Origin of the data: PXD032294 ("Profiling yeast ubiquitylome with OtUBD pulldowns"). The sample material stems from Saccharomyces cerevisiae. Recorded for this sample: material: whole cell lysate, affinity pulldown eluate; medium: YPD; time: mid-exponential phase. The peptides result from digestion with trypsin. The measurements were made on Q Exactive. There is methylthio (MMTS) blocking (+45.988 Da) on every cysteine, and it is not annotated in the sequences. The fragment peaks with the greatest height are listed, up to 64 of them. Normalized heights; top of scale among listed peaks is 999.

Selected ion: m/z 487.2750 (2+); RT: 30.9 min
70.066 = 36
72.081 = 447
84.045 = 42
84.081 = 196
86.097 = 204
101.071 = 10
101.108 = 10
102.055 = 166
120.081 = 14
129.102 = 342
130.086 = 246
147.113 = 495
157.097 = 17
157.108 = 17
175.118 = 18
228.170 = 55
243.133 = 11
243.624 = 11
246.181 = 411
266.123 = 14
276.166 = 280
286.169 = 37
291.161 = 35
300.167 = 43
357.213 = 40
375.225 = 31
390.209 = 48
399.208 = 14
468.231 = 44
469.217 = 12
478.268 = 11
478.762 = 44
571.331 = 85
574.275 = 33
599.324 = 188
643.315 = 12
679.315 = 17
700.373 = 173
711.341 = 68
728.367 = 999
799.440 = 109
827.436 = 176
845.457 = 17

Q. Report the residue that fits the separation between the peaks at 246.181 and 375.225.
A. The residue mass of glutamate (E) is 129.043, which matches the gap of 129.044.

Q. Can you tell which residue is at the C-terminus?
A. That is lysine (K).

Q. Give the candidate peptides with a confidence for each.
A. RGGQSLEVK (secure, 98%)

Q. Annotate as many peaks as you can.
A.
y1 +K: 147.113
y2 +V: 246.181
y3 +E: 375.225
b4: 399.208
b5 2+ +S: 243.624
b6 +L: 599.324
b6 2+: 300.167
b7 +E: 728.367
b8 +V: 827.436
y1-H2O: 129.102
y1-NH3: 130.086
y2-H2O: 228.170
y3-H2O: 357.213
b5-H2O: 468.231
b5-NH3: 469.217
b6-H2O 2+: 291.161
b7-NH3: 711.341
a6: 571.331
a7: 700.373
a8: 799.440
parent-H2O 2+: 478.268
parent-NH3 2+: 478.762
LE internal: 243.133
imm. V: 72.081
imm. E-H2O: 84.045
imm. K-NH3: 84.081
imm. L/I: 86.097
imm. Q: 101.071
imm. K: 101.108
imm. E: 102.055

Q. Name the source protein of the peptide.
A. Obg-like ATPase 1 (OLA1, P38219), residues 173 to 181.